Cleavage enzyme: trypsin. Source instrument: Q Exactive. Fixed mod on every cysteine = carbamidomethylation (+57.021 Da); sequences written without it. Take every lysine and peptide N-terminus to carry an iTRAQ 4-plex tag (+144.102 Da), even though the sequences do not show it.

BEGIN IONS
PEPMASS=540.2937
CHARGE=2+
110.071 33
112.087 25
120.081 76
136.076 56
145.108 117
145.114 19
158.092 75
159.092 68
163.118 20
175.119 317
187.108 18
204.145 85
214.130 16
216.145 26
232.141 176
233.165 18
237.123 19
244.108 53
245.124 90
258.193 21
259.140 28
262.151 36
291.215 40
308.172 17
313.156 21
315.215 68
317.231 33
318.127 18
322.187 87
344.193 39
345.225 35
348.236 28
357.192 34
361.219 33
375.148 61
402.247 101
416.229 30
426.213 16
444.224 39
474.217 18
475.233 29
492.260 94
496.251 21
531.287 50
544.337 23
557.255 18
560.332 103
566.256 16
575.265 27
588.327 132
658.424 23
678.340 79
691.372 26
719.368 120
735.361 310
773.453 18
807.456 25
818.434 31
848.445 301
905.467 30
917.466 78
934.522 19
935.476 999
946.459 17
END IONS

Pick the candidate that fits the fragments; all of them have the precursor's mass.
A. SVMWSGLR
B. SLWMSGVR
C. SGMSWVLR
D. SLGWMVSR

D, i.e. SLGWMVSR.

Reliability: high
Interpreted peaks: 175.119 y1 | 262.151 y2 | 361.219 y3 | 492.260 y4 | 678.340 y5 | 735.361 y6 | 848.445 y7 | 232.141 b1 | 345.225 b2 | 402.247 b3 | 588.327 b4 | 719.368 b5 | 818.434 b6 | 905.467 b7 | 158.092 y1-NH3 | 245.124 y2-NH3 | 344.193 y3-NH3 | 475.233 y4-NH3 | 204.145 a1 | 317.231 a2 | 560.332 a4 | 691.372 a5 | 531.287 prec-H2O^2 | 187.108 int VS | 244.108 int GW | 318.127 int WM | 357.192 int LGW | 375.148 int GWM | 474.217 int GWMV | 112.087 imm R-NH3 | 159.092 imm W | 145.108 cleaved tag